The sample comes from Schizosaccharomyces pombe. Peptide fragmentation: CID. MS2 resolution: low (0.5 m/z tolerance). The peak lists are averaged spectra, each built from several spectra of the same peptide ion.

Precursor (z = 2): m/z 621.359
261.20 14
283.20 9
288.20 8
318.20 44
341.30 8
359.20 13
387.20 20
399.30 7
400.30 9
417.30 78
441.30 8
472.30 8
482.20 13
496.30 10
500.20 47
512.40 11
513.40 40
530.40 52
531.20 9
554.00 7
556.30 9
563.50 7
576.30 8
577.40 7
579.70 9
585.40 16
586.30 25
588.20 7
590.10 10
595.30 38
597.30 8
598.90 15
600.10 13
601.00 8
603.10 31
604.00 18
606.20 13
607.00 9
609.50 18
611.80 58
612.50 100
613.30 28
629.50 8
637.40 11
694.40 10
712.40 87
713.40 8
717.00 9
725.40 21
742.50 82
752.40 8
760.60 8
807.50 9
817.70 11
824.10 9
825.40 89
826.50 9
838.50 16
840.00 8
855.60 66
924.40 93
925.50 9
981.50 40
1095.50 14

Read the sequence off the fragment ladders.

For precursor m/z 621.359 and charge 2+: neutral mass 1240.703 Da.

The y series goes from the C-terminus, and its starting value is water plus a proton (19.018):
y2 261.20: +242.18 = a gap that fits E + L/I, or K/Q + N (order open)
y3 318.20: +57.00 = G
y4 417.30: +99.10 = V
y5 530.40: +113.10 = L/I
y6 629.50: +99.10 = V
y7 742.50: +113.00 = L/I
y8 855.60: +113.10 = L/I
Remainder from the last y ion to MH+: 386.11 = an open gap

b series from the N-terminal end, starting value H+ (1.007):
b(n) 288.20: +287.19 = a gap that fits M + R, or T + W (order open)
b(n) 387.20: +99.00 = V
b(n) 500.20: +113.00 = L/I
b(n) 712.40: +212.20 = a gap that fits D + P, or L/I + V (order open)
b(n) 825.40: +113.00 = L/I
b(n) 981.50: +156.10 = a gap that fits R, or G + V (order open)
b(n) 1095.50: +114.00 = N
From the end of the b ladder to the whole peptide (MH+, less water): 128.20 = K/Q

What the steps support is (287.19 Da)VLLVLVGN(K/Q); they leave the rest open. Mass does not tell L from I, so L stands for either.

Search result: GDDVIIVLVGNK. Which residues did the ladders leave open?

287.19 = GDD (calculated 287.075)
Calculated mass 1240.703 Da; observed 1240.703 Da.

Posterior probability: 0.99
What each peak is: 612.50 [parent-H2O^2+]; 825.40 [b8]; 712.40 [b7]; 742.50 [y7]; 417.30 [y4]; 855.60 [y8]; 530.40 [y5]; 500.20 [b5]; 318.20 [y3]; 981.50 [b10]; 595.30 [b6-H2O]; 387.20 [b4]; 261.20 [y2]; 1095.50 [b11]; 359.20 [a4]; 482.20 [b5-H2O]; 512.40 [y5-H2O]; 694.40 [b7-H2O]; 807.50 [b8-H2O]; 826.50 [b8 13C]; 288.20 [b3]; 629.50 [y6]; 713.40 [b7 13C]; 472.30 [a5]; 399.30 [y4-H2O]